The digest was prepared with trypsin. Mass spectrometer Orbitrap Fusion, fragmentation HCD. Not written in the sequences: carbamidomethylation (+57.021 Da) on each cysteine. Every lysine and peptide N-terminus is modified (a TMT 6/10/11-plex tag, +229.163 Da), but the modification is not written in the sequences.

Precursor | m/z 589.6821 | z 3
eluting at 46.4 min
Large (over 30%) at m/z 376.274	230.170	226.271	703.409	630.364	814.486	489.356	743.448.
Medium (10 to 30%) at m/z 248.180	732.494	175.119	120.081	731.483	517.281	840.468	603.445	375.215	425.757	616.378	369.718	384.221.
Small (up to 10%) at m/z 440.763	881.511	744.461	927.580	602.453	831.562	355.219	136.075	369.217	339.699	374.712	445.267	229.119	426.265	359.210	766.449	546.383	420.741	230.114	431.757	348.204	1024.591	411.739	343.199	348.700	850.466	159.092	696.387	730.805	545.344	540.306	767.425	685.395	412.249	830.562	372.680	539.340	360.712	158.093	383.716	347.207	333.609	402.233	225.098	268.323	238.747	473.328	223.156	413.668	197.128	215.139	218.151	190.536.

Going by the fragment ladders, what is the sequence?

Converting the precursor at m/z 589.6821 (3+) to neutral mass gives 1766.024 Da.

Starting from water plus a proton (19.018), the y series reads from the C-terminus:
y1 175.119: +156.101 = R
y(n) 545.344: +370.225 = an unresolved gap
y(n) 616.378: +71.034 = A
y(n) 703.409: +87.031 = S
y(n) 840.468: +137.059 = H
y(n) 1024.591: +184.123 = a gap consistent with A + L/I
Delta mass, final y ion to intact peptide (MH+): 742.44 = an unresolved gap

b ions, from the N-terminus, starting at a proton (1.007):
b1 359.210: +358.203 = E with the terminal +229.16
b3 517.281: +158.071 = a gap consistent with A + S, or G + T
b4 630.364: +113.083 = L/I
b5 743.448: +113.084 = L/I
b6 814.486: +71.038 = A
b7 927.580: +113.094 = L/I

Combined: E[gap 158.071]LLALHSA[gap 370.225]R. These steps give only the mass of each gap. L stands for leucine or isoleucine, which have the same mass.

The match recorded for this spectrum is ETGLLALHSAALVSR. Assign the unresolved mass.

TG weighs 158.069, for the gap of 158.071.
ALVS weighs 370.222, for the gap of 370.225.
Peptide mass: 1766.025 Da (calculated).

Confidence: 0.99
Fragment assignments: 230.170 is whole tag | 703.409 is y(7) | 630.364 is b(4) | 814.486 is b(6) | 743.448 is b(5) | 175.119 is y(1) | 517.281 is b(3) | 840.468 is y(8) | 616.378 is y(6) | 927.580 is b(7) | 359.210 is b(1) | 420.741 is y(8)^2 | 230.114 is int. SAA | 1024.591 is y(10) | 343.199 is y(7)-18^2 | 545.344 is y(5) | 685.395 is y(7)-18 | 158.093 is y(1)-17